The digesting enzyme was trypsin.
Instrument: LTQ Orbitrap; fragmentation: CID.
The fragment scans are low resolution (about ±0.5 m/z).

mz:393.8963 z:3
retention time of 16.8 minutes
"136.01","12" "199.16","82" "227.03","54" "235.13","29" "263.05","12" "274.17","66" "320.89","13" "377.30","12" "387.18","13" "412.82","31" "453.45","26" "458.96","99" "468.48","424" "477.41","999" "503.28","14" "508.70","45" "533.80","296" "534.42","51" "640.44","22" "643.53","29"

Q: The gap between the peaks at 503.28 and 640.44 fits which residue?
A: The spacing of 137.16 matches histidine (H), whose residue mass is 137.06.

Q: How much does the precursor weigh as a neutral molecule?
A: By the relation M = (m/z − 1.00728) × 3, M is 1178.667 Da.

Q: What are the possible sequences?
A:
#1 IIEAIHEQVK - confident

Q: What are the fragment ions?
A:
503.28 → y4
640.44 → y5 +H
412.82 → y7++ +AI
477.41 → y8++ +E
533.80 → y9++ +I
227.03 → b2 +II
458.96 → b8-H2O++
199.16 → a2

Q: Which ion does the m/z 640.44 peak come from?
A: m/z 640.44 is due to y5, that is, the last 5 residues (HEQVK), charge 1+.

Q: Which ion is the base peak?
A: m/z 477.41 represents y8++, namely the last 8 residues (EAIHEQVK), charge 2+.

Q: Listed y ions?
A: y4, y5, y7, y8 and y9.